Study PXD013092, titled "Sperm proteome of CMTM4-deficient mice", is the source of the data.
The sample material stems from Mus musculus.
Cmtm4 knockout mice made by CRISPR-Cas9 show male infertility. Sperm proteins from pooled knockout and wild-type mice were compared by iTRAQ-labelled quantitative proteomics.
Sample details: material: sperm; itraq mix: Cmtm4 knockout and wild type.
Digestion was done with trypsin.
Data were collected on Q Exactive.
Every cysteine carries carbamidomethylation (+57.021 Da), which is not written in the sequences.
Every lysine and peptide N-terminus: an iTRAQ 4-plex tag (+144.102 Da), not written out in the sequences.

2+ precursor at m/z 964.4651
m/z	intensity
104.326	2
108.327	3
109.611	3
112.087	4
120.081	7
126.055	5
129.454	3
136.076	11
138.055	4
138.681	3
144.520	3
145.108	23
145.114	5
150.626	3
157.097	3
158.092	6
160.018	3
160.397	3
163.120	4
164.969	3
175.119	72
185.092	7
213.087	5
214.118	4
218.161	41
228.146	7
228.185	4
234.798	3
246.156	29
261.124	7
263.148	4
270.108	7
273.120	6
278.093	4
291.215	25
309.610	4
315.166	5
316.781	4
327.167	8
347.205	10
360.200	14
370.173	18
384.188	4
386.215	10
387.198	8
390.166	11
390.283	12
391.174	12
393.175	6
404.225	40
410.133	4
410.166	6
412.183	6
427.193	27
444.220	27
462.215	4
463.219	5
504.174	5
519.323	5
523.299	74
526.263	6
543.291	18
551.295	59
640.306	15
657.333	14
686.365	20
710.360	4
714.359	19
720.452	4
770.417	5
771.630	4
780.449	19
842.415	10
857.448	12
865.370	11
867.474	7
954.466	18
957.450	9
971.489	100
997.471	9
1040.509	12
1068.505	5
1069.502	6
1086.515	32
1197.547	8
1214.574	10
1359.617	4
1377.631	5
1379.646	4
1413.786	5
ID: TTGFYQN[+0.9840]NSLNVGPDR (very strong)
PTMs: deamidation on N7
Formula: C80[13C]3H126N23[15N]O29
Precursor error: -1.9 ppm
Matched intensity: 74%
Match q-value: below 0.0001
Taxon: Mus musculus
Residues whose order the peaks leave open: P14-D15
Peak labels: 112.087 -> imm(R-NH3) | 120.081 -> imm(F) | 136.076 -> imm(Y) | 145.108 -> cleaved tag | 157.097 -> VG internal | 158.092 -> y(1)-NH3 | 175.119 -> y(1) | 185.092 -> PD-CO internal | 213.087 -> PD internal | 214.118 -> NV internal | 218.161 -> a(1) | 246.156 -> b(1) | 270.108 -> GPD internal | 273.120 -> y(2)-NH3 | 315.166 -> NSL internal | 347.205 -> b(2) | 370.173 -> y(3)-NH3 | 386.215 -> b(3)-H2O | 387.198 -> y(3) | 404.225 -> b(3) | 427.193 -> y(4)-NH3 | 444.220 -> y(4) | 523.299 -> a(4) | 526.263 -> y(5)-NH3 | 543.291 -> y(5) | 551.295 -> b(4) | 640.306 -> y(6)-NH3 | 657.333 -> y(6) | 686.365 -> a(5) | 714.359 -> b(5) | 770.417 -> y(7) | 842.415 -> b(6) | 857.448 -> y(8) | 954.466 -> y(9)-NH3 | 957.450 -> b(7) | 971.489 -> y(9) | 1068.505 -> y(10)-H2O | 1069.502 -> y(10)-NH3 | 1086.515 -> y(10) | 1197.547 -> y(11)-NH3 | 1214.574 -> y(11) | 1359.617 -> y(12)-H2O | 1377.631 -> y(12)